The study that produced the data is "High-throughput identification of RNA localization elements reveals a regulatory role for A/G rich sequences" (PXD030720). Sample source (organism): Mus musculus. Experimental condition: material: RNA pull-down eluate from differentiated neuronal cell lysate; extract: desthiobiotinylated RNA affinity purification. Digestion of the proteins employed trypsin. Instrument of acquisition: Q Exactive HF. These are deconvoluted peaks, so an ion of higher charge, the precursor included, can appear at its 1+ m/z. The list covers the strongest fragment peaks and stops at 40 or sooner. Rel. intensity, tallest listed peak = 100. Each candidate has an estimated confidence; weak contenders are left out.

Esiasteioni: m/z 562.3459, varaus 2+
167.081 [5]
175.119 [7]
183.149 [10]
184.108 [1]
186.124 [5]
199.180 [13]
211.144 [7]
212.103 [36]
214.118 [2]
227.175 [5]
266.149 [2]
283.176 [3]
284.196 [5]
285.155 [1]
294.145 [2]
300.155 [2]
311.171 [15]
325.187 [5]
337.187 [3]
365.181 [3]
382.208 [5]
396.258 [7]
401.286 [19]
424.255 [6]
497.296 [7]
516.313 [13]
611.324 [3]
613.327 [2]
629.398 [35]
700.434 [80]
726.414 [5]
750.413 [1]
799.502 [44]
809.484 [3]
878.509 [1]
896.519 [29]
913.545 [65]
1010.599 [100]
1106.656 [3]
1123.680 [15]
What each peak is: 175.119 y1 | 401.286 y3 | 516.313 y4 | 629.398 y5 | 700.434 y6 | 799.502 y7 | 913.545 y8 | 1010.599 y9 | 211.144 b2 | 325.187 b3 | 424.255 b4 | 896.519 y8-NH3 | 183.149 a2 | 396.258 a4 | 1123.680 prec | 184.108 internal PN-CO | 186.124 internal NV-CO | 199.180 internal LL-CO | 212.103 internal PN | 214.118 internal NV | 227.175 internal LL | 284.196 internal VAL | 285.155 internal NVA | 300.155 internal ALD | 311.171 internal PNV | 382.208 internal PNVA
Leading candidate: LPNVALDLLR
Probability: 99%
Mods: none
Elemental formula: C51H90N14O14
Calculated mass: 1122.6761 Da
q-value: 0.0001
Protein match: Myb-binding protein 1A (Mybbp1a, Q7TPV4)
Protein's organism: Mus musculus
Precursor neutral mass: 1122.677 Da